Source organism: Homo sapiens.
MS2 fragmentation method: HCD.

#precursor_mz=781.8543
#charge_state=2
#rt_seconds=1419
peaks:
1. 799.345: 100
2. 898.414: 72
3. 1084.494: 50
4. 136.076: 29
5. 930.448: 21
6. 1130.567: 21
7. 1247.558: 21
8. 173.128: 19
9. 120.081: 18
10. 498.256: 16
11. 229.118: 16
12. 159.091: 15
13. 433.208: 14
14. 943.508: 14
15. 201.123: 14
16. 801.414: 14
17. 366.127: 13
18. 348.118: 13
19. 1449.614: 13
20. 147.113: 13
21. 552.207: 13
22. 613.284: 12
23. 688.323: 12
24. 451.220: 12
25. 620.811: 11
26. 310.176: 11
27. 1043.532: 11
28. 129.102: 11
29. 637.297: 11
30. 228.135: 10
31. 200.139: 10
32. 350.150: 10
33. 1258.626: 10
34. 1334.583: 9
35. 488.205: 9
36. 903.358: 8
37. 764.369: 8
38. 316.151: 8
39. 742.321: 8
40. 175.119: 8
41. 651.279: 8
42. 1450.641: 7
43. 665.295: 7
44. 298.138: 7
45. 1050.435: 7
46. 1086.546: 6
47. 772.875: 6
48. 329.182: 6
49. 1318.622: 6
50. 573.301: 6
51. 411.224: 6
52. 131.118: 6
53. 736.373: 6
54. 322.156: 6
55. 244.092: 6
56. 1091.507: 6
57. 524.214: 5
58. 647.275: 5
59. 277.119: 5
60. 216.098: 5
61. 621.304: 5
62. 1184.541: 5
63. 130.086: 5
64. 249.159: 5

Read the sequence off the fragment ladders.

Precursor m/z = 781.8543, charge = 2+, neutral mass = 1561.694 Da.

The y ladder begins at 19.018 (water plus a proton) and is read from the C-terminus:
y1 147.113: +128.095 = K
y2 310.176: +163.063 = Y
y3 411.224: +101.048 = T
y4 498.256: +87.032 = S
y5 613.284: +115.028 = D
y6 742.321: +129.037 = E
y7 799.345: +57.024 = G
y8 898.414: +99.069 = V
y9 1084.494: +186.080 = W
y10 1247.558: +163.064 = Y
y11 1334.583: +87.025 = S
y12 1449.614: +115.031 = possibly D
Delta (MH+ - last y): 113.09 = L/I

With a proton (1.007) as the starting point, the b ladder from the N-terminus reads:
b2 229.118: +228.111 = a gap, perhaps D + L/I, or E + V, or M + P
b3 316.151: +87.033 = S
b5 665.295: +349.144 = a gap, perhaps W + Y

These singly charged ions give only part of the sequence: L[gap 115.031]SYWVGEDSTYK. Leu and Ile weigh the same, so both are written L.

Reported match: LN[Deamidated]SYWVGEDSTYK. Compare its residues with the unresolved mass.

Gap 115.031 -> N[Deamidated] (115.027)
Its calculated mass is 1561.694 Da, and the precursor gives 1561.694.

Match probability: 99%
Peak labels: {"129.102": "y1-18", "130.086": "y1-17", "136.076": "Imm-Y", "147.113": "y1", "159.091": "Imm-W", "201.123": "a2", "229.118": "b2", "298.138": "b3-18", "310.176": "y2", "316.151": "b3", "322.156": "internal-YW-28", "348.118": "internal-N[Deamidated]SY-18", "350.150": "internal-YW", "366.127": "internal-N[Deamidated]SY", "411.224": "y3", "498.256": "y4", "552.207": "internal-N[Deamidated]SYW", "613.284": "y5", "637.297": "a5", "665.295": "b5", "742.321": "y6", "799.345": "y7", "898.414": "y8", "1084.494": "y9", "1247.558": "y10", "1334.583": "y11", "1449.614": "y12"}